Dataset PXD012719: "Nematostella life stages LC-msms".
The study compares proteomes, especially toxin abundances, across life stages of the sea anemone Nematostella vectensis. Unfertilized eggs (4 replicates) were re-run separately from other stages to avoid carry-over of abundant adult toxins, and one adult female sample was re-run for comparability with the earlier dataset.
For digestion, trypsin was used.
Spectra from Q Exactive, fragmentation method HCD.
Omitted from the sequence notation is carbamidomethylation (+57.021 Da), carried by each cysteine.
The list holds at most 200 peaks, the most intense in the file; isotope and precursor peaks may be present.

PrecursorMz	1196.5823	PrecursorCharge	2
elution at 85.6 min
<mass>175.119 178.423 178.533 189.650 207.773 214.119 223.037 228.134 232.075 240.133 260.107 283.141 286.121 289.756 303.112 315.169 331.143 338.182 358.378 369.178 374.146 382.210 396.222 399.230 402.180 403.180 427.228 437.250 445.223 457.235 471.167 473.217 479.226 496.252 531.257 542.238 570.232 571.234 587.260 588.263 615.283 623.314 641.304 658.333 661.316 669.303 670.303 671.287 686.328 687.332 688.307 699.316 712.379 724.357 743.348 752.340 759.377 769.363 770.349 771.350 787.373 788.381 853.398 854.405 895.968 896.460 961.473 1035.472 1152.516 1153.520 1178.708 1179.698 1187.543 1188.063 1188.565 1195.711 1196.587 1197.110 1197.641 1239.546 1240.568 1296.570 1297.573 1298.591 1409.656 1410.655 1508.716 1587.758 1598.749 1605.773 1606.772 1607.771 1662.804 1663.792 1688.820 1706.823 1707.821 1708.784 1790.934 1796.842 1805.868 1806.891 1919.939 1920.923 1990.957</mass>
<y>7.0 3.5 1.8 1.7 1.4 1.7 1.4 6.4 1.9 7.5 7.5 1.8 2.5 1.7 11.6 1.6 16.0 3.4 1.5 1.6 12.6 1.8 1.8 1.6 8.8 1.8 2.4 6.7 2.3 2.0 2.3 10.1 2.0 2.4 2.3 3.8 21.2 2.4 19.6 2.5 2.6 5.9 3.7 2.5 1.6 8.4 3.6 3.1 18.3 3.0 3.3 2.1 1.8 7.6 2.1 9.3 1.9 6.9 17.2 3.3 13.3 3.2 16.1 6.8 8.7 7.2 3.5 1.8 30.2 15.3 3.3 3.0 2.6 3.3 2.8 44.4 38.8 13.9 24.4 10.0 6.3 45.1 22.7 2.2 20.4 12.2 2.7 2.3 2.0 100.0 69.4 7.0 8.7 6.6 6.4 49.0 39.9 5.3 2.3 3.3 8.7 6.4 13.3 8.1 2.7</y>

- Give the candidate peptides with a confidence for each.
  VCAAANVTPVLGSPSDETGEVYR 0.99

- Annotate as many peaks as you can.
  m/z 175.119: y1
m/z 214.119: internal NV
m/z 232.075: internal CA
m/z 260.107: b2
m/z 303.112: internal CAA
m/z 331.143: b3
m/z 338.182: y2
m/z 374.146: internal CAAA
m/z 402.180: b4
m/z 403.180: b4 isotope
m/z 437.250: y3
m/z 445.223: a5
m/z 473.217: b5
m/z 570.232: b6-NH3
m/z 571.234: b6-NH3 isotope
m/z 587.260: b6
m/z 588.263: b6 isotope
m/z 623.314: y5
m/z 658.333: a7
m/z 669.303: b7-NH3
m/z 670.303: b7-NH3 isotope
m/z 686.328: b7
m/z 687.332: b7 isotope
m/z 724.357: y6
m/z 759.377: a8
m/z 769.363: b8-H2O
m/z 770.349: b8-NH3
m/z 771.350: b8-NH3 isotope
m/z 787.373: b8
m/z 788.381: b8 isotope
m/z 853.398: y7
m/z 854.405: y7 isotope
m/z 1152.516: y10
m/z 1153.520: y10 isotope
m/z 1188.063: prec-NH3++
m/z 1188.565: prec-NH3++ isotope
m/z 1239.546: y11
m/z 1296.570: y12
m/z 1297.573: y12 isotope
m/z 1409.656: y13
m/z 1410.655: y13 isotope
m/z 1508.716: y14
m/z 1587.758: y15-H2O
m/z 1605.773: y15
m/z 1606.772: y15 isotope
m/z 1607.771: y15 2nd isotope
m/z 1688.820: y16-H2O
m/z 1706.823: y16
m/z 1707.821: y16 isotope
m/z 1919.939: y18
m/z 1990.957: y19